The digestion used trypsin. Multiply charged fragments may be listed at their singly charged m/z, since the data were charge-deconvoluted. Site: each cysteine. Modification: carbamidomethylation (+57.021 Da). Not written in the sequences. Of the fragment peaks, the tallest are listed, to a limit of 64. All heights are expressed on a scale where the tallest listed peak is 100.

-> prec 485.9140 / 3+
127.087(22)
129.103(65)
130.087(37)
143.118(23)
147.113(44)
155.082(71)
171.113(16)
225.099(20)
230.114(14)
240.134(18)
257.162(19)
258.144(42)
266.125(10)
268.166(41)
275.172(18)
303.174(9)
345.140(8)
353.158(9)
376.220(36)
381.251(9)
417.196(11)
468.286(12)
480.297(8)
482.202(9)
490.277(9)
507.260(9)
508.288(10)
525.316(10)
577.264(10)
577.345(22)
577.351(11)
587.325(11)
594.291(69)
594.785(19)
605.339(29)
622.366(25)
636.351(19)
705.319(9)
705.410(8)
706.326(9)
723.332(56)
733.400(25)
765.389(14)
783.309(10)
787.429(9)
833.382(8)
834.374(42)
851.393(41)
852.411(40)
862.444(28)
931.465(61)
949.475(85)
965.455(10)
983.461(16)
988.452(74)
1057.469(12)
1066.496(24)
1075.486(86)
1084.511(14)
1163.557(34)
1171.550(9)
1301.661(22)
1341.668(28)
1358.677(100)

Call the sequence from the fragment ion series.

In neutral form, the 3+ precursor at m/z 485.9140 has a mass of 1454.720 Da.

Here is the y series, read from the C-terminus and starting from water plus a proton (19.018):
y1 147.113: +128.095 = K
y2 275.172: +128.059 = Q
y3 376.220: +101.048 = T
y4 507.260: +131.040 = M
y5 594.291: +87.031 = S
y6 723.332: +129.041 = E
y7 851.393: +128.061 = Q
y8 988.452: +137.059 = H
y9 1075.486: +87.034 = S
y11 1301.661: +226.175 = possibly L/I + L/I
y12 1358.677: +57.016 = G
What is left from the last y ion to MH+: 97.05 = P

The b ladder begins at 1.007 (a proton) and is read from the N-terminus:
b2 155.082: +154.075 = a gap consistent with G + P
b3 268.166: +113.084 = L/I
b4 381.251: +113.085 = L/I
b5 468.286: +87.035 = S
b6 605.339: +137.053 = H
b7 733.400: +128.061 = Q
b8 862.444: +129.044 = E
b9 949.475: +87.031 = S

The matching sequence is PGLLSHQESMTQK, which has a calculated mass of 1454.719 Da. Telling L from I takes more than these masses.

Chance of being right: 99%
Explained peaks:
y12+	1358.68
y9+	1075.49
b9+	949.48
y8+	988.45
b2+	155.08
y5+	594.29
y1-H2O+	129.10
b9-H2O+	931.47
y6+	723.33
y1+	147.11
y7-NH3+	834.37
y2-NH3+	258.14
b3+	268.17
y7+	851.39
y1-NH3+	130.09
y3+	376.22
b11-H2O+	1163.56
b6+	605.34
b8+	862.44
b7+	733.40
internal GL-CO	143.12
a6+	577.35
a2+	127.09
y11+	1301.66
internal SH	225.10
y2-H2O+	257.16
y10++	594.79
y2+	275.17
internal GL	171.11
internal TQ	230.11
y9-H2O+	1057.47
b5+	468.29
y7-H2O++	417.20
y5-NH3+	577.26
internal HQ	266.13
internal SHQ	353.16
y4+	507.26
b4+	381.25
internal SHQE	482.20
y10-NH3+	1171.55
y6-H2O+	705.32
b6++	303.17
y7-H2O+	833.38
a7+	705.41
internal QES	345.14